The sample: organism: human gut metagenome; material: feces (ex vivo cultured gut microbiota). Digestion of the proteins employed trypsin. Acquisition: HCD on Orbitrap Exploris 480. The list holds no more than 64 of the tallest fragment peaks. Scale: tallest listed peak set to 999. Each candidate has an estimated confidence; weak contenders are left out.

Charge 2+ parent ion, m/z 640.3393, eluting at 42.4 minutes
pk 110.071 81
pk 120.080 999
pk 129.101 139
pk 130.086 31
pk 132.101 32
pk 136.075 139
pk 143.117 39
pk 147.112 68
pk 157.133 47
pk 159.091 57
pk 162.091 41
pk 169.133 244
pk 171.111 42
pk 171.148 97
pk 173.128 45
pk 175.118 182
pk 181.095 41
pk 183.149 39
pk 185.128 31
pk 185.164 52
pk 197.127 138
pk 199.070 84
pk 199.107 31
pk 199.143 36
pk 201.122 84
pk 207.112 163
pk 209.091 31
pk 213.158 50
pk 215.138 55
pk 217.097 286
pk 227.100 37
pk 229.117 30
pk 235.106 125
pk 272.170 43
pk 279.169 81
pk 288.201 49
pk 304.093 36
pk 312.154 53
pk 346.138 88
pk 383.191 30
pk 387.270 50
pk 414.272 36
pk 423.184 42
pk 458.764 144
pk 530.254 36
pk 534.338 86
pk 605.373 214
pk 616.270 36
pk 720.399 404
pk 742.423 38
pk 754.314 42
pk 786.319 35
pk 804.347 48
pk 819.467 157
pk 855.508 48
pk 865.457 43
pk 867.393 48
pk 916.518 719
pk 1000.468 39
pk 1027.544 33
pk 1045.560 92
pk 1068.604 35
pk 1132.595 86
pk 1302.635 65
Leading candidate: FSEPVDAFVLR - 0.99
Modifications: none
Mass error: +2.5 ppm
Intensity explained: 69%
Bond coverage: 10 of 10
Observed mass: 1278.664 Da
Peak annotations:
y1: 175.118
y2: 288.201
y3: 387.270
y4: 534.338
y5: 605.373
y6: 720.399
y7: 819.467
y8: 916.518
y8++: 458.764
y9: 1045.560
y10: 1132.595
b2: 235.106
y9-H2O: 1027.544
b2-H2O: 217.097
b3-H2O: 346.138
a2: 207.112
int(PV-CO): 169.133
int(VL-CO): 185.164
int(PV): 197.127
int(EP-CO): 199.107
int(EP-H2O): 209.091
int(VL): 213.158
int(EP): 227.100
int(PVD): 312.154
int(PVDA): 383.191
immonium F: 120.080